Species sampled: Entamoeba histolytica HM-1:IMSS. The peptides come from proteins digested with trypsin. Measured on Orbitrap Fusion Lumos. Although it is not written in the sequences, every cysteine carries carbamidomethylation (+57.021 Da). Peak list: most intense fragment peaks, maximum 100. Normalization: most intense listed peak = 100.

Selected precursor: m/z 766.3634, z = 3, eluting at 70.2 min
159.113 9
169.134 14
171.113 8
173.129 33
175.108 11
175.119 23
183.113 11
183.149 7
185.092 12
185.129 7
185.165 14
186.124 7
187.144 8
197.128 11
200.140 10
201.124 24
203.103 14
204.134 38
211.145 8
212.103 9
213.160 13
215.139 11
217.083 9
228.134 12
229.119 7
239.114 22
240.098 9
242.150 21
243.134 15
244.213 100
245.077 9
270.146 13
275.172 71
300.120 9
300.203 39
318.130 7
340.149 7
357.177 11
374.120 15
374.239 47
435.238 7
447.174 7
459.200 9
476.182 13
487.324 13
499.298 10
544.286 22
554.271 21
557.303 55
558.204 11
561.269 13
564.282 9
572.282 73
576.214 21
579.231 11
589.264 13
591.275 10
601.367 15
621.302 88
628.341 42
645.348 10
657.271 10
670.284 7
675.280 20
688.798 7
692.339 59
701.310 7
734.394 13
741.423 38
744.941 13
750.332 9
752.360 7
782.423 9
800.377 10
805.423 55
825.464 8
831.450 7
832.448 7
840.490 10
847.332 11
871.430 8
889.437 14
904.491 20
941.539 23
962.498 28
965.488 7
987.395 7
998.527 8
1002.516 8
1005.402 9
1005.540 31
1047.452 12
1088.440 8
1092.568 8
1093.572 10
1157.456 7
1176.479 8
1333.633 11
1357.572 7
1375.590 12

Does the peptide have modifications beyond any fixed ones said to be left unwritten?
Yes. Modification entry: oxidation on M21.

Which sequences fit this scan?
TTDEEVGDGTTSVTVLAGELM(+15.99)R (confidence 99%)

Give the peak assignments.
* 175.108 = a2
* 175.119 = y1
* 185.092 = b2-H2O
* 203.103 = b2
* 242.150 = LAG internal
* 300.120 = b3-H2O
* 318.130 = b3
* 374.120 = DEE internal
* 435.238 = y3
* 447.174 = b4
* 557.303 = y5-CH4SO
* 558.204 = b5-H2O
* 564.282 = y4
* 576.214 = b5
* 621.302 = y5
* 628.341 = y6-CH4SO
* 657.271 = b6-H2O
* 675.280 = b6
* 692.339 = y6
* 741.423 = y7-CH4SO
* 805.423 = y7
* 840.490 = y8-CH4SO
* 847.332 = b8
* 904.491 = y8
* 941.539 = y9-CH4SO
* 987.395 = b10-H2O
* 1005.402 = b10
* 1005.540 = y9
* 1088.440 = b11-H2O
* 1375.590 = b14-H2O

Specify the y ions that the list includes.
y1, y3, y4, y5, y6, y7, y8 and y9.

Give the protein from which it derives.
CCT-beta (EHI_103270, C4LVH2), residues 92 to 113.

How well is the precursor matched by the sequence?
The deviation from the calculated m/z of 766.3653 is -2.5 ppm.